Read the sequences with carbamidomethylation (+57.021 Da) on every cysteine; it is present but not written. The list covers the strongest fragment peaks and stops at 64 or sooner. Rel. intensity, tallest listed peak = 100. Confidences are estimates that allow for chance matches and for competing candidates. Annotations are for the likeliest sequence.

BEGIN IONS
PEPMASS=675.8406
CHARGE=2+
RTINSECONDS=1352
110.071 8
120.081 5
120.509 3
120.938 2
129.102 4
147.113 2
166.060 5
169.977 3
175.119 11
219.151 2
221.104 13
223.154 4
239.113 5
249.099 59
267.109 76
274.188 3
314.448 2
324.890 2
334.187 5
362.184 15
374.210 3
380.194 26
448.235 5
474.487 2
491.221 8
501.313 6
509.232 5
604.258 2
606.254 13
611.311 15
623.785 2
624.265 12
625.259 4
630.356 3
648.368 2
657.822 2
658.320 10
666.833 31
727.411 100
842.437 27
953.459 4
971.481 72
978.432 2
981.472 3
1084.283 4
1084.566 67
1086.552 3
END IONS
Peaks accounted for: y1 = 175.119; y2 = 274.188; y4 = 501.313; y5 = 630.356; y6 = 727.411; y7 = 842.437; y8 = 971.481; y9 = 1084.566; y10^2+ = 611.311; b2 = 267.109; b3 = 380.194; b4 = 509.232; b5 = 624.265; y8-18 = 953.459; b2-18 = 249.099; b3-18 = 362.184; b4-18 = 491.221; b5-18 = 606.254; a2 = 239.113; prec-18^2+ = 666.833; Imm-H = 110.071
Proposed peptide: EHIEDPEQVVR
P(correct): 0.99
Molecular formula: C57H91N17O21
Monoisotopic mass: 1349.6575 Da
Protein: Deoxyhypusine hydroxylase (Dohh, Q99LN9)
Organism: Mus musculus
Neutral mass: 1349.667 Da
Order not shown by the fragments: Q8-V9

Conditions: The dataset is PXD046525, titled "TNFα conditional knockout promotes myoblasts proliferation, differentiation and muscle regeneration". The sample was prepared from Mus musculus. Recorded for this sample: material: primary myoblasts; genotype: floxed control (Tnf flox); time: 2 days differentiation; extract: cytoplasmic protein fraction. enzyme=trypsin. Instrument: Orbitrap Exploris 480 (fragmentation by HCD).